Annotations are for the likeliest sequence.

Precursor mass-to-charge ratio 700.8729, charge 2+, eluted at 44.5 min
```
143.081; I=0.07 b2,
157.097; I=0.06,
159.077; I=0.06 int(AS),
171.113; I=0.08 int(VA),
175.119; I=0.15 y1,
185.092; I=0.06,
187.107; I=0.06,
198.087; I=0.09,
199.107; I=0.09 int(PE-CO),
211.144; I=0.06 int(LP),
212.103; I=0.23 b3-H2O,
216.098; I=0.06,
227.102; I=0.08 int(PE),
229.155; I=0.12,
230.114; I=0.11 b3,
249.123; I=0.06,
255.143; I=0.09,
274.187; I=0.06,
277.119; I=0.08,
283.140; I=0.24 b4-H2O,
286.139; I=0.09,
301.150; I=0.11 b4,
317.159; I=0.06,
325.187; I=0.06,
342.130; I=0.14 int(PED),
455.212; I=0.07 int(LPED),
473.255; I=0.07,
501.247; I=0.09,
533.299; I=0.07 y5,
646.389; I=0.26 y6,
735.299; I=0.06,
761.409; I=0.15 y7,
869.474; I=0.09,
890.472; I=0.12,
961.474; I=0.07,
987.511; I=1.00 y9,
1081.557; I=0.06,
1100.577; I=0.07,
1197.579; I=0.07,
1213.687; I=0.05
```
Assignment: AASALPEDLVASTR
How sure: secure
Theoretical neutral mass: 1399.7307 Da
Intensity explained: 64%
From protein: E3 ubiquitin-protein ligase (MMYC01_201810, A0A175W5C6)
Protein positions: 170-183
Organism: Madurella mycetomatis

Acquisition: The sample analysed here came from Madurella mycetomatis. Sample details: strain: MM55; material: mycelia; treatment: iron limitation; time: 7 days; medium: iron-deplete yeast nitrogen base with glucose and glutamine, pH 6.5; extract: SDS lysate, FASP tryptic digest. The peptides result from digestion with trypsin. Acquisition details: instrument Q Exactive, fragmentation HCD.